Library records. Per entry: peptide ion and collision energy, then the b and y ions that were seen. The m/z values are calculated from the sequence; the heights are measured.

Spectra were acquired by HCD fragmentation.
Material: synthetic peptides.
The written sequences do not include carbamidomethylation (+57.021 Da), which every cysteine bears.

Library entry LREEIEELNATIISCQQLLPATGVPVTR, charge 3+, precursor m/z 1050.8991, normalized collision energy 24
175.12 5 y1
276.17 2 y2
449.26 9 y9^2
472.29 30 y4
505.80 4 y10^2
528.28 2 b4
571.36 2 y5
599.31 3 b10^2
626.37 2 y12^2
628.38 7 y6
649.83 3 b11^2
706.38 2 b12^2
729.43 6 y7
770.40 2 b6
770.42 2 y14^2
800.46 2 y8
897.52 100 y9
899.45 2 b7
950.48 3 b16^2
1010.60 23 y10
1012.53 3 b8
1014.51 14 b17^2
1071.05 10 b18^2
1123.68 9 y11
1126.57 4 b9
1127.59 7 b19^2
1197.61 5 b10
1251.74 4 y12
1298.66 4 b11
1379.80 3 y13
1411.74 8 b12
1524.83 9 b13
1611.86 3 b14
1626.86 3 y15

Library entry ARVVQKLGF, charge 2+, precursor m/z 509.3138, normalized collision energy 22
166.09 11 y1
223.11 15 y2
327.21 3 b3
336.19 16 y3
341.72 4 b6^2
398.26 100 b7^2
426.28 9 b4
426.77 38 b8^2
464.29 8 y4
554.34 24 b5
592.35 5 y5
682.44 37 b6
790.48 3 y7
795.52 13 b7

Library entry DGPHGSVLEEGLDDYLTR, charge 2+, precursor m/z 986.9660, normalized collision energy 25
175.12 2 y1
276.17 1 y2
389.25 1 y3
407.17 9 b4
464.19 4 b5
551.22 4 b6
552.31 8 y4
650.29 8 b7
667.34 7 y5
763.37 8 b8
782.37 3 y6
852.42 9 y15^2
892.42 7 b9
895.45 1 y7
900.94 12 y16^2
929.45 100 y17^2
952.47 9 y8
1021.46 6 b10
1078.48 1 b11
1081.52 8 y9
1191.56 3 b12
1210.56 9 y10
1306.59 6 b13
1323.64 12 y11
1421.62 5 b14
1422.71 5 y12
1509.74 4 y13
1566.76 11 y14
1703.82 2 y15

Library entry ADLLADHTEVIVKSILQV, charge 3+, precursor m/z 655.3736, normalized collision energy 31
118.09 84 y1
187.07 48 b2
246.14 36 y2
300.16 93 b3
359.23 11 y3
413.24 9 b4
533.26 8 b10^2
683.41 9 y12^2
687.44 24 y6
740.92 10 y13^2
746.90 26 b14^2
776.44 23 y14^2
786.51 34 y7
803.45 11 b15^2
832.98 38 y15^2
859.99 21 b16^2
889.52 24 y16^2
899.59 23 y8
924.02 8 b17^2
966.45 60 b9
1065.52 100 b10
1178.61 65 b11
1277.67 75 b12

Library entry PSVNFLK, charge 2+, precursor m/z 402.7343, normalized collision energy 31
147.11 28 y1
185.09 17 b2
260.20 15 y2
261.16 1 y4^2
284.16 4 b3
398.20 20 b4
407.27 12 y3
521.31 18 y4
545.27 18 b5
620.38 28 y5
658.36 1 b6
707.41 100 y6

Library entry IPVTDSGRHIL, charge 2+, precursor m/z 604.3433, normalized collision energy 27
211.14 9 b2
310.21 20 b3
482.25 15 b9^2
499.27 7 y9^2
538.80 36 b10^2
547.80 100 y10^2
797.43 7 y7
898.47 23 y8
997.54 13 y9
1094.60 8 y10

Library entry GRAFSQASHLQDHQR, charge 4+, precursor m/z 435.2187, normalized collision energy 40
175.12 44 y1
214.13 40 b2
220.62 16 y3^2
260.14 7 b5^2
285.17 50 b3
303.18 45 y2
311.83 11 y7^3
324.17 3 b6^2
340.84 7 y8^3
342.16 5 y5^2
395.20 2 b11^3
398.71 13 y6^2
403.20 3 b8^2
432.24 64 b4
440.24 100 y3
467.24 47 y7^2
471.73 4 b9^2
510.75 16 y8^2
519.27 43 b5
546.27 10 y9^2
555.26 39 y4
592.30 3 b11^2
647.33 25 b6
653.82 3 y11^2
683.32 70 y5
718.34 6 b13^2
718.36 6 b7
796.41 76 y6
805.40 5 b8
933.46 4 y7
1020.50 3 y8